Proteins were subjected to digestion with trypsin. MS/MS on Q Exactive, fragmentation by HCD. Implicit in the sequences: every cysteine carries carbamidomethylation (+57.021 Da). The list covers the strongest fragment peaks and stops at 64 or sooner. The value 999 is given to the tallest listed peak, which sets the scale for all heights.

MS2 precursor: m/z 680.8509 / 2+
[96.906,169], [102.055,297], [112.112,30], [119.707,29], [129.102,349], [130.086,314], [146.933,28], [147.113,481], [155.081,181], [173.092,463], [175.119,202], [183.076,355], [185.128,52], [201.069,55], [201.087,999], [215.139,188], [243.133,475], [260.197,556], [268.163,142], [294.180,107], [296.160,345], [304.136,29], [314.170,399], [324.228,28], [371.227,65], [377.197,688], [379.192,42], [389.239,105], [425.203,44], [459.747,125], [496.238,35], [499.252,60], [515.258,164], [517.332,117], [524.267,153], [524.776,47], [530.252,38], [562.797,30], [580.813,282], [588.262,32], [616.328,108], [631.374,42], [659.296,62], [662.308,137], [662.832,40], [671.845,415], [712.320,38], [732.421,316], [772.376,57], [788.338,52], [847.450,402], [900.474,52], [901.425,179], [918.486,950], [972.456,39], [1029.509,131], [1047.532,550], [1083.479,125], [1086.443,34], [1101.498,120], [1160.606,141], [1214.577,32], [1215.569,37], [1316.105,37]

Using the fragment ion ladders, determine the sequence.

Precursor record: m/z 680.8509 | charge 2+ | neutral mass 1359.687 Da.

Here is the y series, read from the C-terminus and starting from water plus a proton (19.018):
y1 147.113: +128.095 = K
y2 260.197: +113.084 = L/I
y3 389.239: +129.042 = E
y4 517.332: +128.093 = K
y5 631.374: +114.042 = N
y6 732.421: +101.047 = T
y7 847.450: +115.029 = D
y8 918.486: +71.036 = A
y9 1047.532: +129.046 = E
y10 1160.606: +113.074 = L/I
Whole peptide (MH+) minus the last y ion: 200.09 = a gap that could be A + E

b ions: N-terminus first, starting mass one proton (1.007):
b2 201.087: +200.080 = a gap that could be A + E
b3 314.170: +113.083 = L/I
b 972.456: +658.286 = an unassigned stretch
b 1101.498: +129.042 = E
b 1214.577: +113.079 = L/I
MH+ - H2O - last b ion: 128.11 = K

These singly charged ions give only part of the sequence: <gap 200.080>LEADTNKELK. L stands for leucine or isoleucine, which have the same mass.

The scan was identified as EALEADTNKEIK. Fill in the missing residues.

EA weighs 200.080, for the gap of 200.080.
The whole peptide comes to 1359.688 Da, against 1359.687 measured.

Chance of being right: 99%
Fragment assignments:
mz,ion
201.087,b2
918.486,y8
260.197,y2
1047.532,y9
147.113,y1
243.133,internal LE
173.092,a2
671.845,precursor-H2O++
847.450,y7
314.170,b3
183.076,b2-H2O
129.102,y1-H2O
296.160,b3-H2O
732.421,y6
130.086,y1-NH3
102.055,a1
580.813,y10++
215.139,internal LE-CO
515.258,y9-H2O++
524.267,y9++
1160.606,y10
1029.509,y9-H2O
459.747,y8++
1083.479,b10-H2O
1101.498,b10
517.332,y4
616.328,y11++
389.239,y3
371.227,y3-H2O
185.128,internal AL
900.474,y8-H2O
425.203,b4-H2O
631.374,y5
972.456,b9
712.320,b7-H2O
1215.569,b11 isotope
496.238,b5-H2O
1214.577,b11